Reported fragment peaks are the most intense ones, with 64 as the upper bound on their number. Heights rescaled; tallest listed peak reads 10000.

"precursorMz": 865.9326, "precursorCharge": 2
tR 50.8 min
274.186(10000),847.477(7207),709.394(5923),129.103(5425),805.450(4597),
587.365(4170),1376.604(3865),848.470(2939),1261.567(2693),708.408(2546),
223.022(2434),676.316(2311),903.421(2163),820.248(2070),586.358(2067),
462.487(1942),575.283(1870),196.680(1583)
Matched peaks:
| m/z | ion |
|---|---|
| 274.186 | y2 +VR |
| 575.283 | y5 +GED |
| 676.316 | y6 +T |
| 1261.567 | y11 |
| 1376.604 | y12 +D |
Candidate: LLKDNEDNLTGEDVR
Estimated confidence: 90%
Chemical formula: C71H119N21O29; Matched intensity: 32%; Backbone bonds with an ion: 5 of 14; Species: Streptococcus pneumoniae; Neutral mass: 1729.851 Da

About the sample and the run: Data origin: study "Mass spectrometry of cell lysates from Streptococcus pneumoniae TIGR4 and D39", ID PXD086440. The study's record names Streptococcus pneumoniae TIGR4 and Streptococcus pneumoniae D39. The proteins were cleaved with trypsin. Instrument used: Q Exactive HF.